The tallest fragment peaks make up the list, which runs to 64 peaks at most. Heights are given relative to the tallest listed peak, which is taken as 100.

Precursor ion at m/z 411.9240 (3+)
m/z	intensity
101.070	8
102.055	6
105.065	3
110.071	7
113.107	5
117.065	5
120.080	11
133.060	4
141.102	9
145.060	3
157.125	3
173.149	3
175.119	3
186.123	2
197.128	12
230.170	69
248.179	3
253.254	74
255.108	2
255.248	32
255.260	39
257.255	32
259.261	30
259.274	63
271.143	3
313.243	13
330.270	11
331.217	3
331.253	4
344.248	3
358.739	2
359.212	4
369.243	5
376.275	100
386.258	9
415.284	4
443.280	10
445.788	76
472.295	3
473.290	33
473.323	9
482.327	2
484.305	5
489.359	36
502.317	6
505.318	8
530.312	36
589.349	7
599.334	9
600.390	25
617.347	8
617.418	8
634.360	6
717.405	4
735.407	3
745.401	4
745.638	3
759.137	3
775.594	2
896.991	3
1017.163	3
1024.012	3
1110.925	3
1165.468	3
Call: DK(tmt)GSQIK(tmt)
Match confidence: 50%
Lower-ranked matches: DK(tmt)GSQLK(tmt), probability 50%
The sequence fits with Ile and with Leu.
Measured neutral mass: 1232.750 Da
Annotation (top candidate):
101.07 immonium Q
230.17 tag ion
376.28 y1
473.29 b2
489.36 y2
502.32 a3
530.31 b3
589.35 a4
599.33 b4-H2O
600.39 y3-NH3
617.35 b4
617.42 y3
717.41 a5
745.40 b5

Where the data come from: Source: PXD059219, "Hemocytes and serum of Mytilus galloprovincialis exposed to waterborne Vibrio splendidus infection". The sample analysed here came from Mytilus galloprovincialis. Sample conditions: run type: fraction series; material: hemocytes; tmt mix: 5 control and 5 Vibrio splendidus infected pools; fraction: high pH fraction 4. The enzyme used for digestion was trypsin. Acquisition instrument: LTQ Orbitrap Elite.